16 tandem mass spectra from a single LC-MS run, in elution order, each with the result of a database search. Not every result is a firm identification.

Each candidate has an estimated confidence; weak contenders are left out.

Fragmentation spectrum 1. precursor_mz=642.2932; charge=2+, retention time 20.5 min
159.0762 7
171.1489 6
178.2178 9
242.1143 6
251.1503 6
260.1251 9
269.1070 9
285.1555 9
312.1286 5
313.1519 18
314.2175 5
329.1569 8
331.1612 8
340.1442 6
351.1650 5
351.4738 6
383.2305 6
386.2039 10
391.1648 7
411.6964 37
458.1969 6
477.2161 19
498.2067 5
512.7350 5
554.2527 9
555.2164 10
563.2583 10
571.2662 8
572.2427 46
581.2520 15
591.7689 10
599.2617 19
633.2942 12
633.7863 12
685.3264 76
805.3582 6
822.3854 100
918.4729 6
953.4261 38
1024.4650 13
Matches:
  TGTAMHINEN[-17.0265]GR [moderate, 70%]
Fragment matches: 329.16 -> y3, 458.20 -> y4, 572.24 -> y5, 685.33 -> y6, 822.39 -> y7, 411.70 -> y7^2, 953.43 -> y8, 477.22 -> y8^2, 1024.47 -> y9, 512.74 -> y9^2, 563.26 -> y10^2, 591.77 -> y11^2, 159.08 -> b2, 260.13 -> b3, 331.16 -> b4, 599.26 -> b6, 312.13 -> y3-NH3, 555.22 -> y5-NH3, 805.36 -> y7-NH3, 554.25 -> y10-H2O^2, 242.11 -> b3-H2O, 313.15 -> b4-H2O, 581.25 -> b6-H2O, 571.27 -> a6, 633.29 -> parent-H2O^2, 633.79 -> parent-NH3^2, 251.15 -> internal-HI, 269.11 -> internal-MH, 340.14 -> internal-AMH

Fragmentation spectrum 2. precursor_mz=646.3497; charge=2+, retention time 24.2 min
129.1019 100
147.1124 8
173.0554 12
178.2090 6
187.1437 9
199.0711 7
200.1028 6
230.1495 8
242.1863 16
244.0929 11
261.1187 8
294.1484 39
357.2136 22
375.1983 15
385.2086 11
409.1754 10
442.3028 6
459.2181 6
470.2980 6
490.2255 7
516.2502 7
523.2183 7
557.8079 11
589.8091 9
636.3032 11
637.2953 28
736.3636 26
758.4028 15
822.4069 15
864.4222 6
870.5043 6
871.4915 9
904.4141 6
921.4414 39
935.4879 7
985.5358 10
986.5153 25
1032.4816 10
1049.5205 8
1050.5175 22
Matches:
  IKDISVINN[+0.9840]M[+15.9949]K [very strong, 99%]
Molecular formula: C55H98N14O19S
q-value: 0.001
Fragment matches: 147.11 -> y1, 294.15 -> y2, 409.18 -> y3, 523.22 -> y4, 636.30 -> y5, 822.41 -> y7, 935.49 -> y8, 1050.52 -> y9, 589.81 -> y10^2, 242.19 -> b2, 357.21 -> b3, 470.30 -> b4, 129.10 -> y1-H2O, 230.15 -> y2-CH4SO, 459.22 -> y4-CH4SO, 758.40 -> y7-CH4SO, 871.49 -> y8-CH4SO, 986.52 -> y9-CH4SO, 557.81 -> y10-CH4SO^2, 442.30 -> a4

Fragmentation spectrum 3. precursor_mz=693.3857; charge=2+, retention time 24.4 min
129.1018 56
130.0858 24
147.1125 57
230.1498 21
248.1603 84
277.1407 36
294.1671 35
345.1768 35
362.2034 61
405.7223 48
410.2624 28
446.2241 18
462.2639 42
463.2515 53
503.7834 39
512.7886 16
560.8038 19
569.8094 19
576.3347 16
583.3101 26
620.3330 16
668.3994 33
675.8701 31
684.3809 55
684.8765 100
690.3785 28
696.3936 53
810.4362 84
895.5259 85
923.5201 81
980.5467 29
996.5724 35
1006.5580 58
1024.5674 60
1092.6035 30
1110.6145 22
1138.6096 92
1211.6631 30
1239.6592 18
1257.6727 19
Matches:
  HRVW[+3.9949]INLTNTK [strong, 90%]
Molecular formula: C61H100N20O17
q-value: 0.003
Fragment matches: 147.11 -> y1, 248.16 -> y2, 362.20 -> y3, 463.25 -> y4, 576.33 -> y5, 690.38 -> y6, 1092.60 -> y9, 294.17 -> b2, 583.31 -> b4, 696.39 -> b5, 810.44 -> b6, 405.72 -> b6^2, 923.52 -> b7, 462.26 -> b7^2, 1024.57 -> b8, 512.79 -> b8^2, 1138.61 -> b9, 569.81 -> b9^2, 1239.66 -> b10, 620.33 -> b10^2, 129.10 -> y1-H2O, 130.09 -> y1-NH3, 230.15 -> y2-H2O, 345.18 -> y3-NH3, 446.22 -> y4-NH3, 277.14 -> b2-NH3, 1006.56 -> b8-H2O, 503.78 -> b8-H2O^2, 560.80 -> b9-H2O^2, 668.40 -> a5, 895.53 -> a7, 996.57 -> a8, 1110.61 -> a9, 1211.66 -> a10, 684.38 -> parent-H2O^2, 684.88 -> parent-NH3^2

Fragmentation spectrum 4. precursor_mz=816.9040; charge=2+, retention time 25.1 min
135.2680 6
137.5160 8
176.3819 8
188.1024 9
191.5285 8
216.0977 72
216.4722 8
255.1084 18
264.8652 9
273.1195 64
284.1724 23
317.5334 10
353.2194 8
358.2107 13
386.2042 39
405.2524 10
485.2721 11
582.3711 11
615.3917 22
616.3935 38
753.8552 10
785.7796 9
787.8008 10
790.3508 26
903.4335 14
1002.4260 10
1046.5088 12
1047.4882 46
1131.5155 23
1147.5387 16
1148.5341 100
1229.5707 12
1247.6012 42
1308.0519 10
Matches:
  NTGLVTGSIYNNN[+0.9840]HK [weak, 40%]
  NTGLVTGSIYNN[+0.9840]NHK [very weak, 30%]
  NTGLVTGSIYN[+0.9840]NNHK [very weak, 25%]
These differ only in where the modification sits.
Fragment matches under the best match: 284.17 -> y2, 790.35 -> y6, 903.43 -> y7, 1047.49 -> y9, 1148.53 -> y10, 1247.60 -> y11, 216.10 -> b2, 273.12 -> b3, 386.20 -> b4, 485.27 -> b5, 1131.52 -> y10-NH3, 255.11 -> b3-H2O, 188.10 -> a2, 358.21 -> a4

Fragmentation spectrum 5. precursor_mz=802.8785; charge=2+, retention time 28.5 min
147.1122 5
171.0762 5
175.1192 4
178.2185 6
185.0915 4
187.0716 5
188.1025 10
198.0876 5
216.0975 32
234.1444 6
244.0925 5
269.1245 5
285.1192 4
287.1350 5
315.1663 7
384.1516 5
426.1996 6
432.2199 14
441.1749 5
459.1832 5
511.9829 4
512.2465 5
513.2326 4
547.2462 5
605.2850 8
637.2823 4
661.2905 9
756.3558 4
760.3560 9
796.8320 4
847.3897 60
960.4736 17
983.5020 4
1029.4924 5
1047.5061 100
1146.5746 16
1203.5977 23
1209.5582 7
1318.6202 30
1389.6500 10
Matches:
  NTADGVSISVNDE[+14.0157]NR [strong, 85%]
Molecular formula: C63H105N21O28
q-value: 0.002
Fragment matches: 175.12 -> y1, 432.22 -> y3, 547.25 -> y4, 661.29 -> y5, 760.36 -> y6, 847.39 -> y7, 960.47 -> y8, 1047.51 -> y9, 1146.57 -> y10, 1203.60 -> y11, 1318.62 -> y12, 1389.65 -> y13, 216.10 -> b2, 287.14 -> b3, 459.18 -> b5, 1029.49 -> y9-H2O, 198.09 -> b2-H2O, 269.12 -> b3-H2O, 384.15 -> b4-H2O, 441.17 -> b5-H2O, 188.10 -> a2, 187.07 -> internal-AD, 244.09 -> internal-ADG

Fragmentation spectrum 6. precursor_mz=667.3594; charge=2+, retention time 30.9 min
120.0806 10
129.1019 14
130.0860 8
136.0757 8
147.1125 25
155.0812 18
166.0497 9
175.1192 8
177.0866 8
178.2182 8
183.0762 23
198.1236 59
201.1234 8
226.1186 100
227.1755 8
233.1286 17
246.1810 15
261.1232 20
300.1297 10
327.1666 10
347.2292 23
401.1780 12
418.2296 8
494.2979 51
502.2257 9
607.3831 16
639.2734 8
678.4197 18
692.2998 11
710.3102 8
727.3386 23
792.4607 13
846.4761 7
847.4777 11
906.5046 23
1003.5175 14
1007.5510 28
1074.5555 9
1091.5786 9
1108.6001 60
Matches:
  [+26.0157]-AQTTNNAIFTVK [moderate, 80%]
Fragment matches: 147.11 -> y1, 246.18 -> y2, 347.23 -> y3, 494.30 -> y4, 607.38 -> y5, 678.42 -> y6, 792.46 -> y7, 906.50 -> y8, 1007.55 -> y9, 1108.60 -> y10, 226.12 -> b2, 327.17 -> b3, 727.34 -> b7, 129.10 -> y1-H2O, 130.09 -> y1-NH3, 1091.58 -> y10-NH3, 639.27 -> b6-NH3, 710.31 -> b7-NH3, 198.12 -> a2, 201.12 -> internal-TV, 300.13 -> internal-NNA, 401.18 -> internal-TNNA, 120.08 -> imm. F

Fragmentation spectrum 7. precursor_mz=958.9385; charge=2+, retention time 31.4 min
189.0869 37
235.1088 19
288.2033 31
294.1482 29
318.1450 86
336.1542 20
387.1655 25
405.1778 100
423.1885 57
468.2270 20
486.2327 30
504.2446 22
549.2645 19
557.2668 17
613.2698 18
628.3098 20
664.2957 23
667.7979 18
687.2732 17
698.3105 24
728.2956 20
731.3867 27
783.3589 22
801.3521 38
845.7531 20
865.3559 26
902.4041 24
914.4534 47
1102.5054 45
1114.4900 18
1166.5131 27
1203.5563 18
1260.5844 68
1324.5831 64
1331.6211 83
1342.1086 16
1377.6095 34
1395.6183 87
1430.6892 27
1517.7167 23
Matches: none found

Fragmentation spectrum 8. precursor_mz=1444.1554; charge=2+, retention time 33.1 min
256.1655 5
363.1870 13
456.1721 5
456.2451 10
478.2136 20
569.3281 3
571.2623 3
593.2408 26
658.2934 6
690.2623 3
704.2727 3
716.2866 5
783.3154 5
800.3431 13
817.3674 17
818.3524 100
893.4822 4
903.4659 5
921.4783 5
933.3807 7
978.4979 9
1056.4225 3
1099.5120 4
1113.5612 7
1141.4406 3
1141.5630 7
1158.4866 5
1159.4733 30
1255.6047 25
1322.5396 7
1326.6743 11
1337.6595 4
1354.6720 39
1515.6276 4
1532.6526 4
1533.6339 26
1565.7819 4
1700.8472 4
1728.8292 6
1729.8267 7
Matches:
  AAIAELQSHGYNVPNYPEDPQN[+0.9840]DSEK [very strong, 99%]
Molecular formula: C124H183N33O47
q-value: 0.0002
Fragment matches: 363.19 -> y3, 478.21 -> y4, 593.24 -> y5, 818.35 -> y7, 933.38 -> y8, 1159.47 -> y10, 1322.54 -> y11, 1533.63 -> y13, 256.17 -> b3, 456.25 -> b5, 569.33 -> b6, 921.48 -> b9, 978.50 -> b10, 1141.56 -> b11, 1255.60 -> b12, 1354.67 -> b13, 1565.78 -> b15, 1728.83 -> b16, 704.27 -> y6-NH3, 800.34 -> y7-H2O, 1515.63 -> y13-H2O, 903.47 -> b9-H2O, 1337.66 -> b13-NH3, 893.48 -> a9, 1113.56 -> a11, 1326.67 -> a13, 1700.85 -> a16, 456.17 -> internal-DPQN[+0.9840], 716.29 -> internal-PNYPED, 1729.83 -> b16 M+1

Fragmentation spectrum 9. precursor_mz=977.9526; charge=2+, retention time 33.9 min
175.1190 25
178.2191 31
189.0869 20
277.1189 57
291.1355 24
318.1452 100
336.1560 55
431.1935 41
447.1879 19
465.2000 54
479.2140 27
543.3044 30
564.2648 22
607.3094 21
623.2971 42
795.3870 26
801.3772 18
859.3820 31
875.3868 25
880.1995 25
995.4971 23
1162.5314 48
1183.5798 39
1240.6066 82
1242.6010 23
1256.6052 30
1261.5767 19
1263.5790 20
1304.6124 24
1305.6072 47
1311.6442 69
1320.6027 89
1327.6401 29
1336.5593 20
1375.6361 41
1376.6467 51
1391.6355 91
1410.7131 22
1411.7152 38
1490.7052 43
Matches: unidentified

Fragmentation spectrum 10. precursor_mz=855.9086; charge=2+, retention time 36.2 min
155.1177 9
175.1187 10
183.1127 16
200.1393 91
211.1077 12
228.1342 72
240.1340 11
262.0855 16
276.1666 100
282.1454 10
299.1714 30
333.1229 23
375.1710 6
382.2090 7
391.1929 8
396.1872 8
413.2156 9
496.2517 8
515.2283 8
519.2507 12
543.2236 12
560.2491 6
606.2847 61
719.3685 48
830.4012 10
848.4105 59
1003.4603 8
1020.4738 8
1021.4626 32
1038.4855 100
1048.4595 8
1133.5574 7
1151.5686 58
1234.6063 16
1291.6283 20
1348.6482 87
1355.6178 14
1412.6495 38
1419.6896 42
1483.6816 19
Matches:
  NLAGGM[+15.9949]IW[+3.9949]ELSQDTR [strong, 90%]
Molecular formula: C71H115N21O26S
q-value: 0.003
Fragment matches: 175.12 -> y1, 276.17 -> y2, 391.19 -> y3, 519.25 -> y4, 606.28 -> y5, 719.37 -> y6, 848.41 -> y7, 1038.49 -> y8, 1151.57 -> y9, 1355.62 -> y11, 1412.65 -> y12, 1483.68 -> y13, 228.13 -> b2, 299.17 -> b3, 413.22 -> b5, 560.25 -> b6, 830.40 -> y7-H2O, 1020.47 -> y8-H2O, 1021.46 -> y8-NH3, 1133.56 -> y9-H2O, 1234.61 -> y10-CH4SO, 1291.63 -> y11-CH4SO, 1348.65 -> y12-CH4SO, 1419.69 -> y13-CH4SO, 211.11 -> b2-NH3, 282.15 -> b3-NH3, 396.19 -> b5-NH3, 496.25 -> b6-CH4SO, 543.22 -> b6-NH3, 200.14 -> a2, 262.09 -> internal-GGM[+15.9949], 333.12 -> internal-AGGM[+15.9949], 375.17 -> internal-GGM[+15.9949]I

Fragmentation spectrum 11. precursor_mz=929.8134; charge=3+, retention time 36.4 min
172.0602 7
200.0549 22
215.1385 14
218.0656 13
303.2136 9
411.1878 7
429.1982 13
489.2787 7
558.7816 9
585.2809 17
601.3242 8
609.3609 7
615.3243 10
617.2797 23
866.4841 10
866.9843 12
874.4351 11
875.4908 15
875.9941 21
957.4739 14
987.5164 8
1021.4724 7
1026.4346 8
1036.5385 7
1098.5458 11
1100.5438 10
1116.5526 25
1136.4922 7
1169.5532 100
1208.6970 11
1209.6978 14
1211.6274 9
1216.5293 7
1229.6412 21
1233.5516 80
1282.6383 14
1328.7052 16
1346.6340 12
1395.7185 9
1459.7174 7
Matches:
  E[+14.0157]IGYEKPVGELVLLPDM[+15.9949]EQQGEKR [very weak, 15%]
  EIGYE[+14.0157]KPVGELVLLPDM[+15.9949]EQQGEKR [very weak, 15%]
These differ only in where the modification sits.
Fragment matches under the best match: 303.21 -> y2, 489.28 -> y4, 874.44 -> y7, 1021.47 -> y8, 1136.49 -> y9, 1233.55 -> y10, 617.28 -> y10^2, 1346.63 -> y11, 1459.72 -> y12, 987.52 -> b9, 1116.55 -> b10, 558.78 -> b10^2, 1229.64 -> b11, 615.32 -> b11^2, 1328.71 -> b12, 957.47 -> y8-CH4SO, 1169.55 -> y10-CH4SO, 1216.53 -> y10-NH3, 585.28 -> y10-CH4SO^2, 1282.64 -> y11-CH4SO, 1395.72 -> y12-CH4SO, 1098.55 -> b10-H2O, 1211.63 -> b11-H2O

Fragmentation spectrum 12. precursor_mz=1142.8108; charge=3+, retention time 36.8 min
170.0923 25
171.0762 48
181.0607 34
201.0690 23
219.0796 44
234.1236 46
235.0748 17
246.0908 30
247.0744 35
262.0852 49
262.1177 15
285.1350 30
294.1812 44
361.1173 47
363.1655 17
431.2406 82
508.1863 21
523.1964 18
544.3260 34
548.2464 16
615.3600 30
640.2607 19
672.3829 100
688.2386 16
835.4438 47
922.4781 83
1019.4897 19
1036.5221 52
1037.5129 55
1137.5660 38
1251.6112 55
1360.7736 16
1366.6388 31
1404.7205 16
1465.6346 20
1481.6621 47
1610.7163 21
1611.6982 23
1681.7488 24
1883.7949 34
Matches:
  NMN[+0.9840]FTNANNSSTVM[+15.9949]SDAEDDNTNSYGALHFK [moderate, 65%]
  N[+0.9840]MNFTNANNSSTVM[+15.9949]SDAEDDNTNSYGALHFK [very weak, 35%]
These differ only in where the modification sits.
Fragment matches under the best match: 294.18 -> y2, 431.24 -> y3, 544.33 -> y4, 615.36 -> y5, 672.38 -> y6, 835.44 -> y7, 922.48 -> y8, 1036.52 -> y9, 1137.57 -> y10, 1251.61 -> y11, 1366.64 -> y12, 1481.66 -> y13, 1610.72 -> y14, 1681.75 -> y15, 1883.79 -> y17, 246.09 -> b2, 361.12 -> b3, 508.19 -> b4, 1019.49 -> y9-NH3, 219.08 -> internal-MN[+0.9840]-CO, 235.07 -> internal-M[+15.9949]S, 247.07 -> internal-MN[+0.9840], 285.14 -> internal-HF, 363.17 -> internal-FTN

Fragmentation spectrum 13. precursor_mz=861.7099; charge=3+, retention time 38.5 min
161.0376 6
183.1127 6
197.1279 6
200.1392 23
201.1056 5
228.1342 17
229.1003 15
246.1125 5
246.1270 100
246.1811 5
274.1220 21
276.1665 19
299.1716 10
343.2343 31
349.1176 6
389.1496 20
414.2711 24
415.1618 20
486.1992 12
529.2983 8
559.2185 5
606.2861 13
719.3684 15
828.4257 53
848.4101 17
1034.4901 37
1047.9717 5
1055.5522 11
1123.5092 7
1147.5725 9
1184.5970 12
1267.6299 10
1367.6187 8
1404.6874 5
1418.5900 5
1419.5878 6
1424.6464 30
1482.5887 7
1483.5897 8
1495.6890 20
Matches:
  C[+57.0215]LDTYADFEHM[+15.9949]EGGIPW[+15.9949]DAPVK [very weak, 35%]
Fragment matches: 246.18 -> y2, 343.23 -> y3, 414.27 -> y4, 529.30 -> y5, 828.43 -> y7, 1055.55 -> y10, 1184.60 -> y11, 274.12 -> b2, 389.15 -> b3, 1267.63 -> y12-CH4SO, 1404.69 -> y13-CH4SO, 246.13 -> a2, 197.13 -> internal-PV, 228.13 -> internal-GGI, 415.16 -> internal-PW[+15.9949]D, 486.20 -> internal-PW[+15.9949]DA

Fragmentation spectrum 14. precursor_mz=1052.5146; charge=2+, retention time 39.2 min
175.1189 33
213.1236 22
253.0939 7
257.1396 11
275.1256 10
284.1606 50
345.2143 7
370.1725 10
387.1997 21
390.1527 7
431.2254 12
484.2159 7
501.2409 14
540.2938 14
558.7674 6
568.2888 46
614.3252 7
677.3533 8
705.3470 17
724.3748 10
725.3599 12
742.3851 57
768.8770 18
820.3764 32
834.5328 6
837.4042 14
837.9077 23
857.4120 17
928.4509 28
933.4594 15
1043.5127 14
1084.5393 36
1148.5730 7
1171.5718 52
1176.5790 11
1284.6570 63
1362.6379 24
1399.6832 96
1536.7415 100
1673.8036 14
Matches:
  [+27.9949]-IAAFHHDLSGVADQLNPDR [strong, 90%]
Molecular formula: C91H138N28O30
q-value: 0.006
Fragment matches: 175.12 -> y1, 387.20 -> y3, 501.24 -> y4, 614.33 -> y5, 742.39 -> y6, 857.41 -> y7, 928.45 -> y8, 1084.54 -> y10, 1171.57 -> y11, 1284.66 -> y12, 1399.68 -> y13, 1536.74 -> y14, 768.88 -> y14^2, 1673.80 -> y15, 837.40 -> y15^2, 213.12 -> b2, 284.16 -> b3, 431.23 -> b4, 568.29 -> b5, 705.35 -> b6, 820.38 -> b7, 933.46 -> b8, 1176.58 -> b11, 1362.64 -> b13, 370.17 -> y3-NH3, 484.22 -> y4-NH3, 724.37 -> y6-H2O, 725.36 -> y6-NH3, 540.29 -> a5, 677.35 -> a6, 1043.51 -> parent-H2O^2, 253.09 -> internal-HD, 275.13 -> internal-HH, 390.15 -> internal-HHD, 837.91 -> y15^2 M+1

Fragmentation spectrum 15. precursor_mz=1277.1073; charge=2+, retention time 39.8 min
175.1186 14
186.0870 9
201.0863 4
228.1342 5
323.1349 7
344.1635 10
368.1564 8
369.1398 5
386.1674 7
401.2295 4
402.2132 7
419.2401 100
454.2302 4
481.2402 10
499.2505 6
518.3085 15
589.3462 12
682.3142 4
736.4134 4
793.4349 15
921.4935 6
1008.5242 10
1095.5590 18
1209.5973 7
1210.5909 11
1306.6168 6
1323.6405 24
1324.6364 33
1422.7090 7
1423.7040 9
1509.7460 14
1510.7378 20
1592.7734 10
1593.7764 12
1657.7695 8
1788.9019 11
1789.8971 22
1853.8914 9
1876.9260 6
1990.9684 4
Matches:
  EAANLNSPVM[+15.9949]SVNN[+0.9840]SSQGFAVPFR [weak, 50%]
  EAANLNSPVM[+15.9949]SVN[+0.9840]NSSQGFAVPFR [very weak, 30%]
These differ only in where the modification sits.
Fragment matches under the best match: 175.12 -> y1, 419.24 -> y3, 518.31 -> y4, 589.35 -> y5, 736.41 -> y6, 793.43 -> y7, 921.49 -> y8, 1008.52 -> y9, 1095.56 -> y10, 1210.59 -> y11, 1324.64 -> y12, 1423.70 -> y13, 1510.74 -> y14, 1657.77 -> y15, 1853.89 -> y17, 201.09 -> b2, 386.17 -> b4, 499.25 -> b5, 401.23 -> y3-H2O, 402.21 -> y3-NH3, 1306.62 -> y12-H2O, 1593.78 -> y15-CH4SO, 1789.90 -> y17-CH4SO, 1876.93 -> y18-CH4SO, 1990.97 -> y19-CH4SO, 368.16 -> b4-H2O, 369.14 -> b4-NH3, 481.24 -> b5-H2O, 682.31 -> b7-H2O, 186.09 -> internal-AN, 228.13 -> internal-NL, 344.16 -> internal-PVM[+15.9949]

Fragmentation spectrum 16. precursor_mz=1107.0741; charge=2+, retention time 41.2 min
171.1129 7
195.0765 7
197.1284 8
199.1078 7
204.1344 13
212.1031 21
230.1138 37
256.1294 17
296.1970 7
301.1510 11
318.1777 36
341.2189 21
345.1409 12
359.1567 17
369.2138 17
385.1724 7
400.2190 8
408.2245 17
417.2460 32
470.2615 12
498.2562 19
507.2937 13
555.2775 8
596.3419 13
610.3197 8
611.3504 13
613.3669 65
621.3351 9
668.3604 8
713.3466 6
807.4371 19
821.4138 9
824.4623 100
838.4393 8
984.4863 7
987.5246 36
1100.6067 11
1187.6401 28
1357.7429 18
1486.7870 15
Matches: no reliable match

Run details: Sample: Flavobacterium johnsoniae UW101. Sample conditions: strain: UW101; extract: SDS-PAGE gel bands, trypsin digest. For digestion, trypsin was used. Analysis was carried out on Orbitrap Fusion Lumos.